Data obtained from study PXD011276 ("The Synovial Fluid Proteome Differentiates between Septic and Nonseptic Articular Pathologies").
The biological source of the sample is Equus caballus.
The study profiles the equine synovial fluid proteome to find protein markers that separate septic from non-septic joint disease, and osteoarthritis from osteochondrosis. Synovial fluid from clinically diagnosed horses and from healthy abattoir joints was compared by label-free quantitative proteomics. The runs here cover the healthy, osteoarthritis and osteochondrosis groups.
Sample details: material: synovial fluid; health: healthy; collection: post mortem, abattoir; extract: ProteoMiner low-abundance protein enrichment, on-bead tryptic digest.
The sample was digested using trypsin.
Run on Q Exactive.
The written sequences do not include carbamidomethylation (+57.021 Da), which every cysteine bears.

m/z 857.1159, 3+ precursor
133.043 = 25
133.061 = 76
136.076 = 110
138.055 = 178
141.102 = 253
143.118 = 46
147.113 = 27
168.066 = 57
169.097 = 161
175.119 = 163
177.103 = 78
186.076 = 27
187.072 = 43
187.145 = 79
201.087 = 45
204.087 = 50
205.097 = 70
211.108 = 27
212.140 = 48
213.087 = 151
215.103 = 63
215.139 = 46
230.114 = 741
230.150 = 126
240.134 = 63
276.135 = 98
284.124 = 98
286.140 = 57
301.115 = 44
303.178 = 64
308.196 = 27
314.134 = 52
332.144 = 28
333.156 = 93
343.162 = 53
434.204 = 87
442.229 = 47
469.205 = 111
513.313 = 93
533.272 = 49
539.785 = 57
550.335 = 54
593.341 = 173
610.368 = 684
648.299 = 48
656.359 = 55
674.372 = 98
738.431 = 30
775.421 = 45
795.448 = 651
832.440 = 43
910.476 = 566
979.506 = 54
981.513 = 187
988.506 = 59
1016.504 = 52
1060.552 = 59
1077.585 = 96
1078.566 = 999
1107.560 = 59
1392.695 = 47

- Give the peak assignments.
  141.102 internal PA-CO
169.097 internal PA
175.119 y1
177.103 internal GF-CO
187.072 internal DA
187.145 internal TI-CO
205.097 internal GF
212.140 b2-H2O
215.103 internal VD
215.139 internal TI
230.150 b2
276.135 internal FQ
284.124 internal PAN[Deamidated]
286.140 internal VDA
301.115 internal N[Deamidated]GQ
303.178 y2
308.196 internal PPI
314.134 internal TET-H2O
332.144 internal TET
333.156 internal GFQ
343.162 internal QVD
434.204 internal TGFQ
442.229 b4-H2O
469.205 internal PAN[Deamidated]GQ
513.313 y4
539.785 y10^2+
593.341 y5-NH3
610.368 y5
656.359 b6-H2O
674.372 b6
738.431 y6
775.421 b7
795.448 y7
832.440 b8
910.476 y8
979.506 b9
981.513 y9
1078.566 y10
1107.560 b10
1392.695 b13

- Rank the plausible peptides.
  1. TKTETITGFQVDAVPAN[Deamidated]GQPPIQR, firm

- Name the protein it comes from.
  Fibronectin (FN1, Q28377), residues 1927 to 1950.